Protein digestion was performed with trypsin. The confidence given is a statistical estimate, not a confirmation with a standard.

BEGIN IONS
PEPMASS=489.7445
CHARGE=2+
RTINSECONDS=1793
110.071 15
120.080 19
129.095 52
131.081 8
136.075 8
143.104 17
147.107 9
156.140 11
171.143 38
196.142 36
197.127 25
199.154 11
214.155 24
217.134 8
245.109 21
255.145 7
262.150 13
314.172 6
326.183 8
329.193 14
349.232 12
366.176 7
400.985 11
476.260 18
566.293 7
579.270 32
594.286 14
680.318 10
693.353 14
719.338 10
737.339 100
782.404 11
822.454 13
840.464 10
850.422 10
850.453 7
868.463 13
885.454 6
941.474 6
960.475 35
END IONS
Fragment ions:
mz,ion
120.080,Imm-F
214.155,a2
255.145,y2-NH3
329.193,y3
476.260,y4
579.270,y5
680.318,y6
737.339,y7
850.422,y8
Interpretation: QIGTCFGPR - confident, 99%
Chemical formula: C42H67N13O12S
Bonds covered: 6 of 8
Precursor neutral mass: 977.474 Da